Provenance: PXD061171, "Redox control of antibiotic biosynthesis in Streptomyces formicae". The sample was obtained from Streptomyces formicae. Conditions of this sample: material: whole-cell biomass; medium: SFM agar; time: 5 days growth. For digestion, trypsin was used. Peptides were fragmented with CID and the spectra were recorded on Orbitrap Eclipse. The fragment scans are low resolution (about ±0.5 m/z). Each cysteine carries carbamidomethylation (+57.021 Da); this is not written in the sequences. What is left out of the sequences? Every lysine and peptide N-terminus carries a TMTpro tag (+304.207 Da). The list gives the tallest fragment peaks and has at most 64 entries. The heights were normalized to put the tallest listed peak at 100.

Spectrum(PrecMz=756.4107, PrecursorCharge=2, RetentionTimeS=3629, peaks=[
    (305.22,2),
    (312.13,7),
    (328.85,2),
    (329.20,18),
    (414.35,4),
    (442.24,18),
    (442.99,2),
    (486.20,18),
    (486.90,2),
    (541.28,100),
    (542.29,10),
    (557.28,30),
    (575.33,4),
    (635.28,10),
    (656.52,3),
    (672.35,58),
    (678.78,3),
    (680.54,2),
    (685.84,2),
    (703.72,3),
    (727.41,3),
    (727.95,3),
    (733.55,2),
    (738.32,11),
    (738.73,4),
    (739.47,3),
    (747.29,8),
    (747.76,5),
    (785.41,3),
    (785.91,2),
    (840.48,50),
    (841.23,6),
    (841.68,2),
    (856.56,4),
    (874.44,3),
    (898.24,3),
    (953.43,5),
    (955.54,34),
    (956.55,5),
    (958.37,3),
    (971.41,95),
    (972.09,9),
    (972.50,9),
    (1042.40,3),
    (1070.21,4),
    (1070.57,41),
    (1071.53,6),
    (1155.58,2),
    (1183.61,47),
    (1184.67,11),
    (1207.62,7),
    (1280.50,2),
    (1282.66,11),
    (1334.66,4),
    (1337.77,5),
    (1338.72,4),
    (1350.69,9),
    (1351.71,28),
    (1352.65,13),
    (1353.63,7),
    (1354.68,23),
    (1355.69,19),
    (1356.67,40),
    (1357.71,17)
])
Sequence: HDDLADVIPGR (confidence 99%)
Mods: only the fixed ones
Mass error: +0.3 ppm
Bond coverage: 8 of 10
Source protein: Transcriptional regulator, AsnC family (KY5_2125, A0A291Q6M7)
Residues: 49-59
Order not fixed by the main ion series: V7-I8, P9-G10
Peak assignments:
- 312.13: y3-NH3
- 328.85: y6++
- 329.20: y3
- 414.35: a1
- 442.24: y4 or b1
- 486.20: b6++
- 541.28: y5
- 542.29: y5 iso1
- 557.28: b2
- 672.35: b3
- 727.41: y7
- 785.41: b4
- 840.48: y8
- 856.56: b5
- 953.43: b6-H2O
- 955.54: y9
- 956.55: y9 iso1
- 971.41: b6
- 1070.57: y10
- 1071.53: y10 iso1
- 1155.58: a8
- 1183.61: b8
- 1184.67: b8 iso1
- 1337.77: b10
- 1338.72: b10 iso1